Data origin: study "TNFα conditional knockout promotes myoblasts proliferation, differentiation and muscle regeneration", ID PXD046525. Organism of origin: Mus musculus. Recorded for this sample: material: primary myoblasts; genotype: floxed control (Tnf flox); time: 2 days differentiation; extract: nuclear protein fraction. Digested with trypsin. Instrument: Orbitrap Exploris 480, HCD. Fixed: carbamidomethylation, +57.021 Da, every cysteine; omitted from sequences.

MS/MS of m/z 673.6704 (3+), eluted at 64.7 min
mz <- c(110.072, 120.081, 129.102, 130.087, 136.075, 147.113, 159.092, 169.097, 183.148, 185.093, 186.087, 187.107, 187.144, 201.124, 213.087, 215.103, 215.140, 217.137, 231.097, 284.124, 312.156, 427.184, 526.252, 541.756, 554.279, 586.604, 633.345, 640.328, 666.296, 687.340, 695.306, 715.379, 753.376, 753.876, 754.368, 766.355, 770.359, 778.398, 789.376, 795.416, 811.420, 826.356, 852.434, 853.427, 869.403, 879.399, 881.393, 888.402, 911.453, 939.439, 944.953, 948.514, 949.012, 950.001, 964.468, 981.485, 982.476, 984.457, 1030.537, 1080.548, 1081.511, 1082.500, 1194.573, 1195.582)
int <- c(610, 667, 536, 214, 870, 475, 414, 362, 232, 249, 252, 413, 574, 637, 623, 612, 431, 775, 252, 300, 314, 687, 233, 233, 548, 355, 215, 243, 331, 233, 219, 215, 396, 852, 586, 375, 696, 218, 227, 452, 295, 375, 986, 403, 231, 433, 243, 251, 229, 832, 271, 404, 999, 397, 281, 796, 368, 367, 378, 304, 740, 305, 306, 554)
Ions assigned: 147.113 (y1) | 795.416 (y6) | 852.434 (y7) | 981.485 (y8) | 1080.548 (y9) | 1195.582 (y10) | 753.876 (y13++) | 789.376 (y14++) | 215.103 (b2) | 939.439 (b9) | 129.102 (y1-H2O) | 130.087 (y1-NH3) | 778.398 (y6-NH3) | 964.468 (y8-NH3) | 187.107 (a2) | 911.453 (a9) | 284.124 (internal APD) | 312.156 (internal PDV) | 427.184 (internal PDVD) | 526.252 (internal PDVDV) | 110.072 (imm. H) | 159.092 (imm. W)
ID: VDINAPDVDVQ[+0.9840]GPDWHLK (confidence 90%)
Modified residues: deamidation on Q11
Theoretical neutral mass: 2017.9745 Da
Precursor mass error: +7.3 ppm
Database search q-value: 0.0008
Protein match: AHNAK nucleoprotein (Ahnak, E9Q616)